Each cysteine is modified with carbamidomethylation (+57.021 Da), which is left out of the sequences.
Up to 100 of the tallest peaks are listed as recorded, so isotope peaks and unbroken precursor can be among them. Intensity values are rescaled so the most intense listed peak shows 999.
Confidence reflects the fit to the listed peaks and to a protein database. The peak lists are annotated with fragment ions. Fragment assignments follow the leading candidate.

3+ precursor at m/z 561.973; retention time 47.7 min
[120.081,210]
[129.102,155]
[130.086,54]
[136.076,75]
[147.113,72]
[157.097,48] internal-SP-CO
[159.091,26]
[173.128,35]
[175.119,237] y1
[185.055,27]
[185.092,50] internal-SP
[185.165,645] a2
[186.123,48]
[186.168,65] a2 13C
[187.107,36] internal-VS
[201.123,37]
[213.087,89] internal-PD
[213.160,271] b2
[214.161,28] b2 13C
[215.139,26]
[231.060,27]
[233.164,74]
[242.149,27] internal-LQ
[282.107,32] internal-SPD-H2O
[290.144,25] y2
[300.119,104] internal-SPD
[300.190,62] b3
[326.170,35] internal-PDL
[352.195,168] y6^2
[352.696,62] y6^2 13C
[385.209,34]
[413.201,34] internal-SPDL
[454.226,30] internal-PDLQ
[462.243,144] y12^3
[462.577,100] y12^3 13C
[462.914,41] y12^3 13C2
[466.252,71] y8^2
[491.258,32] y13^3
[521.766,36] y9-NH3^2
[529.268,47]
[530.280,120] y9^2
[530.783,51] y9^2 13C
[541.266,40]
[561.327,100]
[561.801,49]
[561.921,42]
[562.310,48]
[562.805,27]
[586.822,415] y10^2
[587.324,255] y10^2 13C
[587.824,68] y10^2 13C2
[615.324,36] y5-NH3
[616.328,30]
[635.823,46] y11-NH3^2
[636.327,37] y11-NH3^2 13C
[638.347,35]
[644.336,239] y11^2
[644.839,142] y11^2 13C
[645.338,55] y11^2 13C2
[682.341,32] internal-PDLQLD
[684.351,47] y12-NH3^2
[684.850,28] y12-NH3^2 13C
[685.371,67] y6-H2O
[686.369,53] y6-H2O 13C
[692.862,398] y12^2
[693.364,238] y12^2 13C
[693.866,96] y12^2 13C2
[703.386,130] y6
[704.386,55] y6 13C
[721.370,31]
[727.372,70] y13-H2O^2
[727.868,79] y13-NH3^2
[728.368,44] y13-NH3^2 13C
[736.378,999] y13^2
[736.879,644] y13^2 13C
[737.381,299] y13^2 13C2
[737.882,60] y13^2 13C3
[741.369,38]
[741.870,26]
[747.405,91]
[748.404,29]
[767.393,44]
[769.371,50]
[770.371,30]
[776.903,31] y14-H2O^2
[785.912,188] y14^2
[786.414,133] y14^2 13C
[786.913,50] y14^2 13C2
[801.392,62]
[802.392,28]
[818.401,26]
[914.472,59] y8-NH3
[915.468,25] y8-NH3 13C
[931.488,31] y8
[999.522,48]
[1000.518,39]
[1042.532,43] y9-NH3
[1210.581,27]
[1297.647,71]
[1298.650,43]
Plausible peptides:
1) IVSPDLQLDASVRDR - 99%
Molecular formula: C71H122N22O25
Matched intensity: 80%
Cleavages seen: 10 of 14
Measured neutral mass: 1682.897 Da
Order not shown by the fragments: L8-D9, A10-R13

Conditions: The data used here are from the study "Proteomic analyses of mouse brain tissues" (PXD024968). The sample originates from Mus musculus. Enzyme used for proteolysis: trypsin. Peptides were fragmented with HCD and the spectra were recorded on Q Exactive HF.